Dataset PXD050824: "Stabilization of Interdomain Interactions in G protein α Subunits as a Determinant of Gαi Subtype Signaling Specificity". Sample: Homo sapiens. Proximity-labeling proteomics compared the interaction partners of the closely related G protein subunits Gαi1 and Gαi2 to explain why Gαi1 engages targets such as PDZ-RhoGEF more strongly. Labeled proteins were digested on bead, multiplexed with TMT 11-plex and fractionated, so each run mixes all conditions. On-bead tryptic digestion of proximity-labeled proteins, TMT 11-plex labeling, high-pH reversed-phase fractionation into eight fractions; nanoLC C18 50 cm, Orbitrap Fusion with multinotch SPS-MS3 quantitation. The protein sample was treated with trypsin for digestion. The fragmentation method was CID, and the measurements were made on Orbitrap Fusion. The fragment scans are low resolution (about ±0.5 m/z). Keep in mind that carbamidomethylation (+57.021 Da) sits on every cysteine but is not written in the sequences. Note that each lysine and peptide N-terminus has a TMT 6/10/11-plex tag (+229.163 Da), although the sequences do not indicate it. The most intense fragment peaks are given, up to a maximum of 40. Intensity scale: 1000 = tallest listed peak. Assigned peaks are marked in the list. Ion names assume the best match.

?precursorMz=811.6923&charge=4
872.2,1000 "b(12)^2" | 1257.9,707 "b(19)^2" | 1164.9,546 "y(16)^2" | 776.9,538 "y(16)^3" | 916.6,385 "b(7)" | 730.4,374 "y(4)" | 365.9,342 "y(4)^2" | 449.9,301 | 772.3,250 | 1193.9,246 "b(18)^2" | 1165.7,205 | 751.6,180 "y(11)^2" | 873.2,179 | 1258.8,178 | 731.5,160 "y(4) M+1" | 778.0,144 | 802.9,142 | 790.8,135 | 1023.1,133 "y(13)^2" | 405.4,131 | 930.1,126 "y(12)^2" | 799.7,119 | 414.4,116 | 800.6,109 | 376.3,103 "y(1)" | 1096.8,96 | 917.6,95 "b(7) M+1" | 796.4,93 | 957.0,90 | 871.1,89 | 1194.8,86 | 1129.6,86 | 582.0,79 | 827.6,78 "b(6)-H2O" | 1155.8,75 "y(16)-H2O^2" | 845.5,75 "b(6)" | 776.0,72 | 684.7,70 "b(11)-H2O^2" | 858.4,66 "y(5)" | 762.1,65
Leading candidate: TIAQTTAPVSWKPQDSSEQPQEK
Probability correct: 0.90
Could also be: none in contention
Mods: only the fixed ones; Calculated mass: 3242.7392 Da; Mass error: +0.3 ppm; Share of listed intensity explained: 66%; Bond coverage: 8 of 22; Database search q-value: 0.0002; Protein's organism: Homo sapiens; Precursor neutral mass: 3242.740 Da